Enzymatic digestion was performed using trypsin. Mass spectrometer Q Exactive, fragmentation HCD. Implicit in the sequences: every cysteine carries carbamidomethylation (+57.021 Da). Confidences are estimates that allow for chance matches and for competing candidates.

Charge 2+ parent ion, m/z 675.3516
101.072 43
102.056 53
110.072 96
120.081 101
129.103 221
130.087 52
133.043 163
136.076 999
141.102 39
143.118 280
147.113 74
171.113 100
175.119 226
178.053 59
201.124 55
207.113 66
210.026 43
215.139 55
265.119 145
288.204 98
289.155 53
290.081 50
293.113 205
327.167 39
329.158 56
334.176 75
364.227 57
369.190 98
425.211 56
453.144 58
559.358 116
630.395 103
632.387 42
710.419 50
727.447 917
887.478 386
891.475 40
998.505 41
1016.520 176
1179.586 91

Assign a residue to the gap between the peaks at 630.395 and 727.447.
Between the peaks lies a gap of 97.052, matching proline (P), for which the residue mass is 97.053.

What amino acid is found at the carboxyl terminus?
Arginine, R.

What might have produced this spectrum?
1. GIYECPAGTILR (0.99)

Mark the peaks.
- imm Y, 136.076
- y(7), 727.447
- y(8), 887.478
- a(2), 143.118
- y(1), 175.119
- int(YE), 293.113
- y(9), 1016.520
- imm C(cam), 133.043
- int(YE-CO), 265.119
- y(5), 559.358
- y(6), 630.395
- b(2), 171.113
- y(2), 288.204
- y(10), 1179.586
- b(3), 334.176
- int(YEC), 453.144
- y(7)^2, 364.227
- int(TI), 215.139
- imm E, 102.056
- int(EC), 290.081
- y(7)-NH3, 710.419
- y(9)-H2O, 998.505
- int(PAGT), 327.167